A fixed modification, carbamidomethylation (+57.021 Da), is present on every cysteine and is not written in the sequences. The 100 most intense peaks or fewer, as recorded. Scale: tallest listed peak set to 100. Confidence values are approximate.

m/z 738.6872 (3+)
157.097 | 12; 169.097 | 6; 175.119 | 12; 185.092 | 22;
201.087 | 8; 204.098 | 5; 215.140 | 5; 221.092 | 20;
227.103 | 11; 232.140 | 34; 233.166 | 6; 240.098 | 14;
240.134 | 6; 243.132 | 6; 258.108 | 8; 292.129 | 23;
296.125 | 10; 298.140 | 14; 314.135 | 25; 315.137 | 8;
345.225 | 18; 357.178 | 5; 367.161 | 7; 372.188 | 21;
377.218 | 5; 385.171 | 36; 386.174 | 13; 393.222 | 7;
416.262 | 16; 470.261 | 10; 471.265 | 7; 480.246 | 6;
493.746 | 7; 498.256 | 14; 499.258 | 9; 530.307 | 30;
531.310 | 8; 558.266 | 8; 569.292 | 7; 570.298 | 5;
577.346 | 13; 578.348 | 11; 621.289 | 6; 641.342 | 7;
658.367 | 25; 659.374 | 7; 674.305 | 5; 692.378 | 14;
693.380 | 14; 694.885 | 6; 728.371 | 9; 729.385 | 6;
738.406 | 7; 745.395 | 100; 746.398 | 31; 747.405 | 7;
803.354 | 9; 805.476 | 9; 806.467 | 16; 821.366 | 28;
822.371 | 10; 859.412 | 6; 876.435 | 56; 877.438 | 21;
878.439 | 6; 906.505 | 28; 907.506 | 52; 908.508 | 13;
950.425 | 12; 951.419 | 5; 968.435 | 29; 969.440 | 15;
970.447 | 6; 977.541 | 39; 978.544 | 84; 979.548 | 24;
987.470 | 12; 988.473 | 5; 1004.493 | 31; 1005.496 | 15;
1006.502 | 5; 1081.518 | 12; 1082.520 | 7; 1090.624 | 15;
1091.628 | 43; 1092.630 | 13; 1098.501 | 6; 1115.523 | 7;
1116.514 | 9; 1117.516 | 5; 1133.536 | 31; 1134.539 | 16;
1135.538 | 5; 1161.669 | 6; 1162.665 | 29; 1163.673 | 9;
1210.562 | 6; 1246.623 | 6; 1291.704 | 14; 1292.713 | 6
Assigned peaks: y1 = 175.119, y2 = 232.140, y3 = 345.225, y4 = 416.262, y5 = 530.307, y6 = 658.367, y7 = 745.395, y8 = 876.435, y9 = 1004.493, y10 = 1133.536, y11 = 1246.623, b2 = 221.092, b3 = 292.129, b6 = 621.289, b8 = 821.366, b9 = 968.435, b10 = 1081.518, b11 = 1210.562, y6-NH3 = 641.342, y7-NH3 = 728.371, y8-NH3 = 859.412, y9-NH3 = 987.470, y9-H2O^2+ = 493.746, y10-H2O = 1115.523, y10-NH3 = 1116.514, y10-H2O^2+ = 558.266, b8-H2O = 803.354, b9-H2O = 950.425, int(AE) = 201.087, int(LT) = 215.140, int(EQ-H2O) = 240.098, int(IE) = 243.132, int(EQ) = 258.108, y5 isotope = 531.310, y6 isotope = 659.374, y7 isotope = 746.398, y7 2nd isotope = 747.405, b8 isotope = 822.371, y8 isotope = 877.438, y8 2nd isotope = 878.439, b9 isotope = 969.440, b9 2nd isotope = 970.447, y9-NH3 isotope = 988.473, y9 isotope = 1005.496, y9 2nd isotope = 1006.502, b10 isotope = 1082.520, y10-NH3 isotope = 1117.516, y10 isotope = 1134.539, y10 2nd isotope = 1135.538
Likeliest peptide: YGALTDAEFIEQMSQNALGR, 99%
Calculated mass: 2213.0423 Da | Bond coverage: 15 of 19 | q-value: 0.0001 | Source protein: DUF4214 domain-containing protein (EHO51_00090, A0A3G8M069) | Position in protein: 2098-2117 | Precursor neutral mass: 2213.040 Da | Order not fixed by the main ion series: Y1-G2, L4-D6, A7-E8

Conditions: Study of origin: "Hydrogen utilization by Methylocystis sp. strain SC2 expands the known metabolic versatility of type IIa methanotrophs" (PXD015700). The sample is from Methylocystis hydrogenophila. The sample: strain: SC2; material: cells. The proteins were cleaved with trypsin. Recorded on Q Exactive.